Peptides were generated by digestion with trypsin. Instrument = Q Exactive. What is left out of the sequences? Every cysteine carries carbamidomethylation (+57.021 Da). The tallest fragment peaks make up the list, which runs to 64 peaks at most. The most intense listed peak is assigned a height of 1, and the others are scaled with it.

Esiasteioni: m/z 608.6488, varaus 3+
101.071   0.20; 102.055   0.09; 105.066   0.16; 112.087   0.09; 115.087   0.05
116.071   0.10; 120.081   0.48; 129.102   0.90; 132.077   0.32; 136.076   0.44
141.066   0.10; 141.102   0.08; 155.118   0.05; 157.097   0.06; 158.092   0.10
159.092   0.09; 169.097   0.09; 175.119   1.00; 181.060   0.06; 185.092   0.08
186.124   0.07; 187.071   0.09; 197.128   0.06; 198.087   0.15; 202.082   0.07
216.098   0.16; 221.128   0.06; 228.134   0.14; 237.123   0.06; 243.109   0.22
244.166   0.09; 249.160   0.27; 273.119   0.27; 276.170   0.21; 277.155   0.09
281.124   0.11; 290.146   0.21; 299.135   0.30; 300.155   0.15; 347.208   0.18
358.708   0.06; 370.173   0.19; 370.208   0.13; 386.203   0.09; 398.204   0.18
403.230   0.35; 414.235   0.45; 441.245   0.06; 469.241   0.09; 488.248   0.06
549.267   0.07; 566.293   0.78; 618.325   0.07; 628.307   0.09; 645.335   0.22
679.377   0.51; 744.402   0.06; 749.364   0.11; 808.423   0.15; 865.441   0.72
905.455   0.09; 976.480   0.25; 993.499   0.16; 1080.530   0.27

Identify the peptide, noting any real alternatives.
FKAPSNVSQGEIYIDR (near certain)

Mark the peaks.
- 101.07: immonium Q
- 102.06: immonium E
- 112.09: immonium R-NH3
- 120.08: immonium F
- 136.08: immonium Y
- 141.10: int AP-CO
- 157.10: int PS-CO
- 158.09: y1-NH3
- 169.10: int AP
- 175.12: y1
- 185.09: int PS
- 187.07: int GE
- 198.09: int SQ-H2O
- 202.08: int SN
- 216.10: int SQ
- 249.16: int IY-CO
- 273.12: y2-NH3
- 276.17: b2
- 277.16: int IY
- 281.12: int PSN-H2O
- 290.15: y2
- 299.14: int PSN
- 300.16: int GEI
- 347.21: b3
- 370.17: int APSN
- 386.20: y3-NH3
- 398.20: int PSNV
- 403.23: y3
- 488.25: y8-H2O++
- 549.27: y4-NH3
- 566.29: y4
- 628.31: b6-NH3
- 645.34: b6
- 679.38: y5
- 744.40: b7
- 808.42: y6
- 865.44: y7
- 976.48: y8-NH3
- 993.50: y8
- 1080.53: y9

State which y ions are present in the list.
y1, y2, y3, y4, y5, y6, y7, y8 and y9.

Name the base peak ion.
m/z 175.119 is y1: the last residue (R), charge 1+.

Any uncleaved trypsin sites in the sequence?
n = 1; after K2.

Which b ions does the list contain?
b2, b3, b6 and b7.